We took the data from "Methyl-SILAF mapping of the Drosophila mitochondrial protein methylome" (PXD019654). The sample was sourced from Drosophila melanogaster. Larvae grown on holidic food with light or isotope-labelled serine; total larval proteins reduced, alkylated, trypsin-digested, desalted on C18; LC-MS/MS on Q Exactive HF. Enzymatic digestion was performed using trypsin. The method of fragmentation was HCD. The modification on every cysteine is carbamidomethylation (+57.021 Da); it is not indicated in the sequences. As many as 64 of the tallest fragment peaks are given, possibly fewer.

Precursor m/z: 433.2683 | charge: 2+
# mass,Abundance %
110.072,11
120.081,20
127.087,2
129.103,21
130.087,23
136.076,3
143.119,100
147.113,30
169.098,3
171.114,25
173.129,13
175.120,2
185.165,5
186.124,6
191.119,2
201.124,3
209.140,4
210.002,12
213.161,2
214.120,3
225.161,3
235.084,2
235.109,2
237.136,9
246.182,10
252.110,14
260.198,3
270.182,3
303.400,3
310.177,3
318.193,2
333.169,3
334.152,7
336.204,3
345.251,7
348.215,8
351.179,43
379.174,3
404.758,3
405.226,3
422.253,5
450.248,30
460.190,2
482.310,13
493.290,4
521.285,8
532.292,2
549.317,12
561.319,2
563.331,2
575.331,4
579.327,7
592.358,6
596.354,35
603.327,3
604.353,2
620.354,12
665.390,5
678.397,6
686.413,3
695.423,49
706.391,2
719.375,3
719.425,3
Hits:
  GLVNHVVK 99%
Modified residues: none | Formula: C39H68N12O10 | Calculated monoisotopic mass: 864.5181 Da | Mass error: +4.5 ppm | Bonds covered: 7 of 7 | Protein's organism: Drosophila melanogaster | Neutral mass: 864.522 Da
Matched peaks: Imm-H = 110.072, y1-H2O = 129.103, y1-NH3 = 130.087, a2 = 143.119, y1 = 147.113, b2 = 171.114, int. LV-CO = 185.165, int. VN-CO = 186.124, int. HV-CO = 209.140, int. LV = 213.161, int. VN = 214.120, int. HV = 237.136, y2 = 246.182, int. NH = 252.110, b3 = 270.182, int. HVV = 336.204, y3 = 345.251, y6²⁺ = 348.215, int. VNH = 351.179, y7²⁺ = 404.758, int. VNHV = 450.248, y4 = 482.310, a5 = 493.290, b5 = 521.285, y5-NH3 = 579.327, a6 = 592.358, y5 = 596.354, b6-NH3 = 603.327, b6 = 620.354, y6-NH3 = 678.397, y6 = 695.423, b7 = 719.425